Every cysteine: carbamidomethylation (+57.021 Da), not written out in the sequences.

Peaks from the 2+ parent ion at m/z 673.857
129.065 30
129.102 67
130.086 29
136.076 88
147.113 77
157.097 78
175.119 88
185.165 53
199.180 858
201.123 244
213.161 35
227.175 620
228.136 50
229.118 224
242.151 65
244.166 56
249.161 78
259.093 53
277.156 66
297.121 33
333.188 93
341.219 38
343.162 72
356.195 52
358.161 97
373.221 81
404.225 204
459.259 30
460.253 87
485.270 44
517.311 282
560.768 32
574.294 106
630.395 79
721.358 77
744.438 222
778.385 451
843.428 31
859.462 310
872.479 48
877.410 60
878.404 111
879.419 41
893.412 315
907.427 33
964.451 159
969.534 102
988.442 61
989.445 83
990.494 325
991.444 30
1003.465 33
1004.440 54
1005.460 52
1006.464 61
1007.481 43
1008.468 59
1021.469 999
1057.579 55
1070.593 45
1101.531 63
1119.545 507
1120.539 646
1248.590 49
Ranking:
1. LLVGADGFNSPTR (99%)
Elemental formula: C59H95N17O19; Intensity explained: 55%; Cleavages seen: 10 of 12; Organism: Saccharomyces cerevisiae
Assignments:
129.065 30 int GA
129.102 67 int VG-CO
130.086 29 n/a
136.076 88 n/a
147.113 77 n/a
157.097 78 int VG
175.119 88 y1
185.165 53 int LV-CO
199.180 858 a2
201.123 244 n/a
213.161 35 int LV
227.175 620 b2
228.136 50 int VGA
229.118 224 n/a
242.151 65 n/a
244.166 56 n/a
249.161 78 n/a
259.093 53 n/a
277.156 66 n/a
297.121 33 n/a
333.188 93 n/a
341.219 38 int LVGA
343.162 72 int VGAD
356.195 52 y3-NH3
358.161 97 n/a
373.221 81 y3
404.225 204 n/a
459.259 30 n/a
460.253 87 y4
485.270 44 n/a
517.311 282 n/a
560.768 32 y11++
574.294 106 y5
630.395 79 n/a
721.358 77 y6
744.438 222 n/a
778.385 451 y7
843.428 31 n/a
859.462 310 n/a
872.479 48 n/a
877.410 60 n/a
878.404 111 n/a
879.419 41 n/a
893.412 315 y8
907.427 33 n/a
964.451 159 y9
969.534 102 n/a
988.442 61 n/a
989.445 83 n/a
990.494 325 n/a
991.444 30 n/a
1003.465 33 y10-H2O
1004.440 54 y10-NH3
1005.460 52 n/a
1006.464 61 n/a
1007.481 43 n/a
1008.468 59 n/a
1021.469 999 y10
1057.579 55 n/a
1070.593 45 n/a
1101.531 63 n/a
1119.545 507 n/a
1120.539 646 y11
1248.590 49 n/a

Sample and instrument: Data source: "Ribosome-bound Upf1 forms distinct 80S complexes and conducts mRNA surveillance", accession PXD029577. The analysed material came from Saccharomyces cerevisiae. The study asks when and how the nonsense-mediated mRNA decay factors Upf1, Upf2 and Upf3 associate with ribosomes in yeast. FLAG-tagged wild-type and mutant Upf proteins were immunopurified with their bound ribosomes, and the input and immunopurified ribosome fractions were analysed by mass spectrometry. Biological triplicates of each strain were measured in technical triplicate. Conditions of this sample: method: Orbitrap Fusion Lumos, C-terminal FLAG tag dataset. Peptides were produced with trypsin as the protease.